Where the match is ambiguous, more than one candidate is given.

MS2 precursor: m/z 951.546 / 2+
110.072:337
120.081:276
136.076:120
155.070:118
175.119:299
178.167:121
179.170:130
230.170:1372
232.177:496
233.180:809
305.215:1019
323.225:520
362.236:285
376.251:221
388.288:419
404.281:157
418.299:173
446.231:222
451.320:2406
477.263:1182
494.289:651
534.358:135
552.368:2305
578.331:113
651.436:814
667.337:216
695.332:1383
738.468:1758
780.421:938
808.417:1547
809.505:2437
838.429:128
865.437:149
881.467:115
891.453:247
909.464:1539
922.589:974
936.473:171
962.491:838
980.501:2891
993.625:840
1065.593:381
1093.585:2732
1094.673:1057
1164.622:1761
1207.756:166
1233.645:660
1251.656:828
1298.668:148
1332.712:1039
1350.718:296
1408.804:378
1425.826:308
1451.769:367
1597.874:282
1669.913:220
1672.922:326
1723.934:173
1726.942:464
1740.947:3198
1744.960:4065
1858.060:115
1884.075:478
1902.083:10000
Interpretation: [TMTpro]-GDW[Dioxidation]ITAIASVTK[TMTpro]
Posterior probability: 90%
Chemical formula: C73[13C]14H142N16[15N]4O26
Theoretical neutral mass: 1901.0755 Da
Cleavages seen: 11 of 11
Protein match: Titin (TTN, A0A9F5I8Y1)
Protein positions: 18330-18341
Protein's organism: Python bivittatus
Residues whose order the peaks leave open: none
What each peak is: {"whole tag": 305.22, "b(1)": 362.24, "y(1)": 451.32, "b(2)": 477.26, "y(2)-H2O": 534.36, "y(2)": 552.37, "y(3)": 651.44, "a(3)": 667.34, "b(3)": 695.33, "y(4)": 738.47, "a(4)": 780.42, "b(4)": 808.42, "y(5)": 809.51, "a(5)": 881.47, "b(5)-H2O": 891.45, "b(5)": 909.46, "y(6)": 922.59, "b(6)-H2O": 962.49, "b(6)": 980.50, "y(7)": 993.63, "a(7)": 1065.59, "b(7)": 1093.59, "y(8)": 1094.67, "b(8)": 1164.62, "y(9)": 1207.76, "b(9)-H2O": 1233.65, "b(9)": 1251.66, "b(10)-H2O": 1332.71, "b(10)": 1350.72, "y(10)-NH3": 1408.80, "y(10)": 1425.83, "b(11)": 1451.77, "precursor": 1902.08}

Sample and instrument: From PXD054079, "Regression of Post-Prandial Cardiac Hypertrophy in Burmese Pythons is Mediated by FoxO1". Taxon: Python bivittatus. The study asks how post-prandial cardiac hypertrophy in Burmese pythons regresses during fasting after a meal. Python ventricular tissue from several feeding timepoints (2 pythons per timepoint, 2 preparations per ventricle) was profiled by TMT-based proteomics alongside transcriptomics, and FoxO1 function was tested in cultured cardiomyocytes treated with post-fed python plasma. Sample details: material: heart ventricle tissue; mixed: pooled feeding timepoints (TMT multiplex). The peptides result from digestion with trypsin. What were the spectra measured on? Q Exactive HF-X. Where isotope peaks gave a fragment's charge, it was converted to its singly charged m/z.